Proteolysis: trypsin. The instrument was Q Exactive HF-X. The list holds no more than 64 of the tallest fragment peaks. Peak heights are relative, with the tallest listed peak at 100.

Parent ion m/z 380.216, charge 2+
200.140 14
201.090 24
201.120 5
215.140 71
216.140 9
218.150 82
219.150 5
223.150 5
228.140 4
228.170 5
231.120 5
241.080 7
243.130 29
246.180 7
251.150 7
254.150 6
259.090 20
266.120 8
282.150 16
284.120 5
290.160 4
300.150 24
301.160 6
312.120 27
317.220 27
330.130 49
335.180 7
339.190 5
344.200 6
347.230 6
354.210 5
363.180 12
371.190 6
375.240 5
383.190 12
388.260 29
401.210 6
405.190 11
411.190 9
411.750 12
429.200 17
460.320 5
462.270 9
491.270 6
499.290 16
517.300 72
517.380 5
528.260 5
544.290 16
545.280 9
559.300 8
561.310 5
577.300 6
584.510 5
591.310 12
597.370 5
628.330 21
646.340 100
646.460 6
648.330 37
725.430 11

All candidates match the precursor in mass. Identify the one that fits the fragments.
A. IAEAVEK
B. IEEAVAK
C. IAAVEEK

B; IEEAVAK. The matched b and y ions number 1 for A, 6 for B and 2 for C.

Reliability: 99%
Annotated peaks:
mz,ion
200.140,y_2-18
201.120,y_2-17
215.140,a_2
218.150,y_2
243.130,b_2
312.120,EEA-18 internal
317.220,y_3
330.130,EEA internal
388.260,y_4
429.200,EEAV internal
499.290,y_5-18
517.300,y_5
628.330,y_6-18
646.340,y_6